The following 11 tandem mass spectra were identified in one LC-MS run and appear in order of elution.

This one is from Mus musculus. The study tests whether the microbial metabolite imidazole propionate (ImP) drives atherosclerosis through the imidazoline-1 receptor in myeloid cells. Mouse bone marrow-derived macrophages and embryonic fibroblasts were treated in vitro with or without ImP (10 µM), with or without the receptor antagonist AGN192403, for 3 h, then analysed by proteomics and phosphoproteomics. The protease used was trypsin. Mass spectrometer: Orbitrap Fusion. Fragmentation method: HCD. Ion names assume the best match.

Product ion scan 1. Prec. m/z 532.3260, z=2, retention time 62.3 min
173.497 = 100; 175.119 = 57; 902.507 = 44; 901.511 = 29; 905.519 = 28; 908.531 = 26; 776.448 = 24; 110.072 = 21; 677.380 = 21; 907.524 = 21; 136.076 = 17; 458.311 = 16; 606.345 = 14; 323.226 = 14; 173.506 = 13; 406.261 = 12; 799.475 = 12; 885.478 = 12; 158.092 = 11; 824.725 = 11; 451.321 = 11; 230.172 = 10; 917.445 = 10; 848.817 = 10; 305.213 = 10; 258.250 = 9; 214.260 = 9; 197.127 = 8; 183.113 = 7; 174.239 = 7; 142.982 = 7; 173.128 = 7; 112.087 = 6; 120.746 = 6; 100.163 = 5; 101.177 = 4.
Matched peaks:
y1 +R	175.119
y4 +AVI	458.311
b1 +[TMTpro]-T	406.261
b3 +AE	606.345
b4 +A	677.380
b5 +V	776.448
y1-NH3	158.092
imm. R-NH3	112.087
intact tag	305.213
Best candidate: [TMTpro]-TAEAVIR 95%
Precursor neutral mass: 1062.637 Da

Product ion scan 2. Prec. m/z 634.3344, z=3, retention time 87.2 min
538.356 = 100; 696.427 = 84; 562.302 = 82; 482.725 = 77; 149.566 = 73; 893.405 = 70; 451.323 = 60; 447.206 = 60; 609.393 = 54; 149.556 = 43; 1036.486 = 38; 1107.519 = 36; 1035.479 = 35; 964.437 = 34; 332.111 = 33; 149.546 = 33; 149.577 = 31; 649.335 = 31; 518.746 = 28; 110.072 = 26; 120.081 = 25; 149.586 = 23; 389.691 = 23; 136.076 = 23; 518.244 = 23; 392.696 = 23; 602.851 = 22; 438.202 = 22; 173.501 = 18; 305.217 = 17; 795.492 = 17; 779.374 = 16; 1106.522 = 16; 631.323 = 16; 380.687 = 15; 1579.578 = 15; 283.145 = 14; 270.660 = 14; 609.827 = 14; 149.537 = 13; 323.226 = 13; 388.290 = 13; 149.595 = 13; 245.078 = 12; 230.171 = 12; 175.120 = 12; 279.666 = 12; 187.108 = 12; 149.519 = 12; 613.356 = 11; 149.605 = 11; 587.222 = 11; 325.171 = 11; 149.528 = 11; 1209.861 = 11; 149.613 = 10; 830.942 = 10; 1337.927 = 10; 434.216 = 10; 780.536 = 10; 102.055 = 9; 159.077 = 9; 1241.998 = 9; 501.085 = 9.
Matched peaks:
y1 +K[TMTpro]	451.323
y2 +S	538.356
y3 +A	609.393
y4 +S	696.427
y5 +V	795.492
b2 +[TMTpro]-PC[Carbamidomethyl]	562.302
b3 +S	649.335
b5 +ED	893.405
b6 +A	964.437
b7 +A	1035.479
b8 +A	1106.522
b3-H2O	631.323
internal SED	332.111
imm. E	102.055
intact tag	305.217
b7 13C	1036.486
Best candidate: [TMTpro]-PC[Carbamidomethyl]SEDAAAVSASK[TMTpro] 99%
Precursor neutral mass: 1899.981 Da

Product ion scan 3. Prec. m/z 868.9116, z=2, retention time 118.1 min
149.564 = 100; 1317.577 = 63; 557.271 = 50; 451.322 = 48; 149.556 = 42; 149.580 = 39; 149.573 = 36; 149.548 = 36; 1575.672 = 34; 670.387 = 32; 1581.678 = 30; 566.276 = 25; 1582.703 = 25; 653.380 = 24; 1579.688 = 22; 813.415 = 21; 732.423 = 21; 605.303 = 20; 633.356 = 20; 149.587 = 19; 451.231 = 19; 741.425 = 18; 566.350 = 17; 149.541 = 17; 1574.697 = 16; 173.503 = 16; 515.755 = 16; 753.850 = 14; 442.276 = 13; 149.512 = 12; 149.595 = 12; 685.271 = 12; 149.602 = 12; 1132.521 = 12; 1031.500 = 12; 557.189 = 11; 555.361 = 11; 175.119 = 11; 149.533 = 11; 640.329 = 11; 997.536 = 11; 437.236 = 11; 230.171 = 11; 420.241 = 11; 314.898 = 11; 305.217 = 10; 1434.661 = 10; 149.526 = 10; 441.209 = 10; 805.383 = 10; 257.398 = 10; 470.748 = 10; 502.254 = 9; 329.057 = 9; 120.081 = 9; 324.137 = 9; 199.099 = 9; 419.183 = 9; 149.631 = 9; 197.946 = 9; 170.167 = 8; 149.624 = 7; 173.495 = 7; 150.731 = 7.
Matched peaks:
y1 +R	175.119
y5	605.303
y7 +AE	805.383
y11	1317.577
b1 +[TMTpro]-D	420.241
b3 +GY	640.329
b7	1132.521
y4-NH3	441.209
imm. F	120.081
intact tag	305.217
Best candidate: [TMTpro]-DGYYEAEFGPER 90%
Precursor neutral mass: 1735.809 Da
Likely interfering peptide: [TMTpro]-HLDAC[Carbamidomethyl]ETMGNATAIC[Carbamidomethyl]SDK[TMTpro] [z=3] - y1 451.322, b2 555.361, y2 566.350, y3 653.380, b3 670.387, b4 741.425, y4 813.415, y6 997.536

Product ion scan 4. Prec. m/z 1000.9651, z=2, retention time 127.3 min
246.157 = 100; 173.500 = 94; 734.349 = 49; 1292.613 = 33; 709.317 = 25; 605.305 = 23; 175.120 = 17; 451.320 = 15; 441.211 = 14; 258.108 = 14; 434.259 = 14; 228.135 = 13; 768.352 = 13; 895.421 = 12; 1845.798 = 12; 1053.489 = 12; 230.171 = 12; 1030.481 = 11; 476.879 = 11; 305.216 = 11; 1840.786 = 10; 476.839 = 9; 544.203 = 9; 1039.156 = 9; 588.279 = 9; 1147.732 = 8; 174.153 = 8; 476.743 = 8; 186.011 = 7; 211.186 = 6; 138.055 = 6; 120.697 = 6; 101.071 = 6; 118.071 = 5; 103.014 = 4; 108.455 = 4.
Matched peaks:
y1 +R	175.120
y2 +A	246.157
y5 +FPD	605.305
y6 +E	734.349
y12	1292.613
b1 +[TMTpro]-E	434.259
b3 +C[Carbamidomethyl]D	709.317
b5 +SV	895.421
b7 +SA	1053.489
y4-NH3	441.211
y5-NH3	588.279
intact tag	305.216
Best candidate: [TMTpro]-EC[Carbamidomethyl]DSVSAVDEFPDAR 99%
Precursor neutral mass: 1999.916 Da

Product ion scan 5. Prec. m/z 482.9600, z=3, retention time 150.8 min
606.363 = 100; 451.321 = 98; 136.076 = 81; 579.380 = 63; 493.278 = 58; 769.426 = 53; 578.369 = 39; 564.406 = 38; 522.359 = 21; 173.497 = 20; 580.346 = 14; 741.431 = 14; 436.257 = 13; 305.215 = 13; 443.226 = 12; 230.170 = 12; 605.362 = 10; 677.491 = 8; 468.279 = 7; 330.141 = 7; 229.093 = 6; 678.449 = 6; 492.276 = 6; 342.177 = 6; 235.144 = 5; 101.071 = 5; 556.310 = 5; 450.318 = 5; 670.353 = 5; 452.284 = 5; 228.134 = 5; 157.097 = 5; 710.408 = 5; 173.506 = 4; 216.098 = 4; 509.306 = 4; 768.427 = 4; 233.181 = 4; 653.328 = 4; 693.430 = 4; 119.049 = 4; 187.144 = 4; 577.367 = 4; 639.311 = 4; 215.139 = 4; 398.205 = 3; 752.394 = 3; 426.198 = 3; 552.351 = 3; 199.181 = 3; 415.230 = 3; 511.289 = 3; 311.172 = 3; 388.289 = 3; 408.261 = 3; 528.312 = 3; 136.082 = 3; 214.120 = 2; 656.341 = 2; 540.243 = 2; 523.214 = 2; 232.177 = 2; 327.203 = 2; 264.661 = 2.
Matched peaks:
y1 +K[TMTpro]	451.321
y2 +A	522.359
y3 +G	579.380
y4 +V	678.449
b1 +[TMTpro]-M	436.257
b2 +G	493.278
b3 +I	606.363
b4 +Y	769.426
a1	408.261
a3	578.369
a4	741.431
internal VG	157.097
internal VGA	228.134
imm. Y	136.076
intact tag	305.215
Best candidate: [TMTpro]-MGIYVGAK[TMTpro] 99%
Precursor neutral mass: 1445.858 Da

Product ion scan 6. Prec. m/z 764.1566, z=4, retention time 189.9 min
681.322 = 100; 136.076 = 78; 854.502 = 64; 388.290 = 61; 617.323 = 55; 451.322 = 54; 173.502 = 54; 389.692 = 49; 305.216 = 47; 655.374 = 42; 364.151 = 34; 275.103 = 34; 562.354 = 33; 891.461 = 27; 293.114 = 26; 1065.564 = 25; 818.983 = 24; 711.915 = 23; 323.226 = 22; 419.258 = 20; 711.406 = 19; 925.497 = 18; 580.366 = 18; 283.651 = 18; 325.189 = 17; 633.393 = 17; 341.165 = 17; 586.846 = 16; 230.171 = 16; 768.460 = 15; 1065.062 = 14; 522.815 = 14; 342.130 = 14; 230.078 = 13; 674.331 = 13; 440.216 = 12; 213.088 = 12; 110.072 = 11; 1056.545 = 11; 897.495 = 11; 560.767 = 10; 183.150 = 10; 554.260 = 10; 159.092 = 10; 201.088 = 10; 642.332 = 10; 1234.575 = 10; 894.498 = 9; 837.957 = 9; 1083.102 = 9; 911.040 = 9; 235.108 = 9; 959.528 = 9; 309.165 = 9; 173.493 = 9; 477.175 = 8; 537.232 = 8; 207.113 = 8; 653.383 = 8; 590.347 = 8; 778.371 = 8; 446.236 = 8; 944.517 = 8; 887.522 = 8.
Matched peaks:
y1 +K[TMTpro]	451.322
y2 +E	580.366
y3 +M	711.406
y8 2+	837.957
y9 2+ +I	894.498
y12 2+ +PDE	1065.062
b2 +[Acetyl]-SY	293.114
b3 +A	364.151
b5 +EK[TMTpro]	925.497
y2-H2O	562.354
y12-NH3 2+	1056.545
b2-H2O	275.103
internal PDE	342.130
internal AEK[TMTpro]	633.393
imm. Y	136.076
imm. W	159.092
intact tag	305.216
y12 2+ 13C	1065.564
Best candidate: [Acetyl]-SYAEK[TMTpro]PDEITK[TMTpro]DEWMEK[TMTpro] 99%
Precursor neutral mass: 3052.597 Da

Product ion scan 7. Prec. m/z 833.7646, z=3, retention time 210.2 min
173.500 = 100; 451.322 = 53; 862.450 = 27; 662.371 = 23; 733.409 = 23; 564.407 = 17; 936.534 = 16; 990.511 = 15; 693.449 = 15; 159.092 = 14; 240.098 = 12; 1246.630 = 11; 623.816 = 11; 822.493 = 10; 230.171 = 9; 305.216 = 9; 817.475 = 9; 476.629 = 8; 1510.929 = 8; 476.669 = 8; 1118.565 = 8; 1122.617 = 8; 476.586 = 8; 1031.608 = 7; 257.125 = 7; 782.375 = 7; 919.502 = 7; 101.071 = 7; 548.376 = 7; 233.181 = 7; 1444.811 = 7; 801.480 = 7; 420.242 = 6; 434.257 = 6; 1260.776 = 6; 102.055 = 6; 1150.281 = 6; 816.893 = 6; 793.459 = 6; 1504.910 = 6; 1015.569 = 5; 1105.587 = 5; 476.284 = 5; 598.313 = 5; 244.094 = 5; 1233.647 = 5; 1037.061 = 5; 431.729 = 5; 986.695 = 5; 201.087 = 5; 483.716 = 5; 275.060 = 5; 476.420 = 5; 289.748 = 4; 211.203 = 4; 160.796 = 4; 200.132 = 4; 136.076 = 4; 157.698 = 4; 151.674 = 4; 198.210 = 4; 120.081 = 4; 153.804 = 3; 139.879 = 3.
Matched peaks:
y1 +K[TMTpro]	451.322
y2 +L	564.407
y3 +E	693.449
y4 +E	822.493
y5 +N	936.534
y6 +W	1122.617
b1 +[TMTpro]-D	420.242
b3 +LE	662.371
b4 +A	733.409
b5 +E	862.450
b6 +Q	990.511
b7 +Q	1118.565
b8 +Q	1246.630
y5-NH3	919.502
y6-NH3	1105.587
internal EA	201.087
internal NE	244.094
internal QQ	257.125
imm. Q	101.071
imm. E	102.055
imm. W	159.092
intact tag	305.216
Best candidate: [TMTpro]-DLEAEQQQMWNEELK[TMTpro] 99%
Precursor neutral mass: 2498.272 Da

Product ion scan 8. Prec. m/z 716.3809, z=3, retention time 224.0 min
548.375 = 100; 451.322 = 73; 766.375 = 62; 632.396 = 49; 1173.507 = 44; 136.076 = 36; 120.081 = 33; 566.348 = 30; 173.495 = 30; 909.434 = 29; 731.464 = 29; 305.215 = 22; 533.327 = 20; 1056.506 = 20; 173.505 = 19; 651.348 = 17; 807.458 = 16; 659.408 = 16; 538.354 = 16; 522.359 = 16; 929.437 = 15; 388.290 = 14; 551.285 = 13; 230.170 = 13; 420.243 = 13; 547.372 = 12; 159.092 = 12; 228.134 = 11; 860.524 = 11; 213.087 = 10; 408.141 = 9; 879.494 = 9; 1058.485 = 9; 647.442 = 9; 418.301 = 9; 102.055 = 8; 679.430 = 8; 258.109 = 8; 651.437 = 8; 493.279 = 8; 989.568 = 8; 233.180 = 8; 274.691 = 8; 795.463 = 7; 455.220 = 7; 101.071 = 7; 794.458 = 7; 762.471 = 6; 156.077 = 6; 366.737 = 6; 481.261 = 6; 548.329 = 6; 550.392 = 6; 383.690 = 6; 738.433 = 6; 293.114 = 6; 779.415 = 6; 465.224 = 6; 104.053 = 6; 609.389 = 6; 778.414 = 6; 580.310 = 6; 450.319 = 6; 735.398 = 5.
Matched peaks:
y1 +K[TMTpro]	451.322
y2 +P	548.375
y2 2+	274.691
y3 +V	647.442
y4 +D	762.471
b2 +[TMTpro]-GM	493.279
b3 +S	580.310
b4 +A	651.348
b5 +D	766.375
b6 +Y	929.437
b7 +E	1058.485
b8 +D	1173.507
internal DYE	408.141
imm. E	102.055
imm. M	104.053
imm. Y	136.076
intact tag	305.215
Best candidate: [TMTpro]-GMSADYEDVLDVPK[TMTpro] 99%
Precursor neutral mass: 2146.121 Da

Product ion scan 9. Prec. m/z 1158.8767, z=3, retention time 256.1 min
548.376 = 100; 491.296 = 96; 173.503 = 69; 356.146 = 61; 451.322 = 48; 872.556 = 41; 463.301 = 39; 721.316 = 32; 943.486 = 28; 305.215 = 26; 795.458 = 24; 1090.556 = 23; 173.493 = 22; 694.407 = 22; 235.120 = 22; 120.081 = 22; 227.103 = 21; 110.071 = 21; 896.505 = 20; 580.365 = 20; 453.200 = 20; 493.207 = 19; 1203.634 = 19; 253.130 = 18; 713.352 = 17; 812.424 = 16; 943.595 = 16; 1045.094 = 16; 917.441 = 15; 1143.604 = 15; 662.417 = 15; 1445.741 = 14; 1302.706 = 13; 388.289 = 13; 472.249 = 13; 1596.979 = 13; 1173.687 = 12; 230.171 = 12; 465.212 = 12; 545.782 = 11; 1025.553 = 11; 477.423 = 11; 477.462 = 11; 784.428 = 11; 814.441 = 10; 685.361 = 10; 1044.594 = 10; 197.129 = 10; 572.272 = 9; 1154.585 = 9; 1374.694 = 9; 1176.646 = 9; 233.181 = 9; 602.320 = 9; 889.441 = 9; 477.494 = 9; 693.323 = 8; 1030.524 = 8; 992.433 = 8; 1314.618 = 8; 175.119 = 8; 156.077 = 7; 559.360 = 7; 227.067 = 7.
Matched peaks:
y1 +K[TMTpro]	451.322
y2 +E	580.365
y3 +N	694.407
y4 +T	795.458
y5 +T	896.505
y6 +E	1025.553
y7 +E	1154.585
y8 +C[Carbamidomethyl]	1314.618
b1 +[TMTpro]-W	491.296
b4 +PPE	814.441
b5 +E	943.486
b6 +F	1090.556
b7 +L	1203.634
b8 +V	1302.706
a1	463.301
internal PEE	356.146
internal PPEE	453.200
internal PPEEFL	713.352
imm. F	120.081
intact tag	305.215
Best candidate: [TMTpro]-WPPEEFLVQEDEQDNC[Carbamidomethyl]EETTNEK[TMTpro] 99%
Precursor neutral mass: 3473.608 Da

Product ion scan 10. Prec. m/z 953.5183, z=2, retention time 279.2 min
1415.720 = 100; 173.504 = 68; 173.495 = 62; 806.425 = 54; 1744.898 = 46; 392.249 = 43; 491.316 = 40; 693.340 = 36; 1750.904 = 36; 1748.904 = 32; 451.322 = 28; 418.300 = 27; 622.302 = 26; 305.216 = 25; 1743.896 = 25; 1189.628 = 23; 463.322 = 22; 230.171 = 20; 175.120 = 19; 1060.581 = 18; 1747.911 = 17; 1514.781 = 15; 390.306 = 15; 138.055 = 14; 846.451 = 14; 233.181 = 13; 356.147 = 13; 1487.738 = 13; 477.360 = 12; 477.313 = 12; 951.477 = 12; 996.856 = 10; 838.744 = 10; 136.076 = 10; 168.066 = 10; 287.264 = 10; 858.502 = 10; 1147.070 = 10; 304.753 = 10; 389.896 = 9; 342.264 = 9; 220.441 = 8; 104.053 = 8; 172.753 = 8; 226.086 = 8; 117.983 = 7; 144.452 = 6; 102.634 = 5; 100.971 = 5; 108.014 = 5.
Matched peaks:
y1 +R	175.120
y7	858.502
y9 +MA	1060.581
y10 +E	1189.628
y12 +PE	1415.720
y13 +V	1514.781
b1 +[TMTpro]-S	392.249
b2 +V	491.316
b5 +PEE	846.451
a2	463.322
internal PEE	356.147
imm. M	104.053
intact tag	305.216
Best candidate: [TMTpro]-SVPEEMALLQSLER 90%
Precursor neutral mass: 1905.022 Da

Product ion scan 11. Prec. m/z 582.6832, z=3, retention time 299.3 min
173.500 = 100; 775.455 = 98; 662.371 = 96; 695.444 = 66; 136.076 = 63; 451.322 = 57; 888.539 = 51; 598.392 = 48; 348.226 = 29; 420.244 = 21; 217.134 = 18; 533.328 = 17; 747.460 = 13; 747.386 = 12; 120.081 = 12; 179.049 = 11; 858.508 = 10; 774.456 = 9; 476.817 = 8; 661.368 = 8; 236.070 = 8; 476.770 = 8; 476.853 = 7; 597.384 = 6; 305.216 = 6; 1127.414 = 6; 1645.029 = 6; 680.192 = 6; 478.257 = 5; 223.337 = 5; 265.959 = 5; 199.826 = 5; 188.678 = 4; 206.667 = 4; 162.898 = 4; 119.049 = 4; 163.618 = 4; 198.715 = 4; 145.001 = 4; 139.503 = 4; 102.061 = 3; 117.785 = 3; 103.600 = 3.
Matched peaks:
y1 +K[TMTpro]	451.322
y2 +F	598.392
y3 +P	695.444
y3 2+	348.226
y4 +Y	858.508
b1 +[TMTpro]-D	420.244
b2 +L	533.328
b3 +E	662.371
b4 +L	775.455
b5 +L	888.539
a4	747.460
imm. F	120.081
imm. Y	136.076
intact tag	305.216
Best candidate: [TMTpro]-DLELLYPFK[TMTpro] 99%
Precursor neutral mass: 1745.028 Da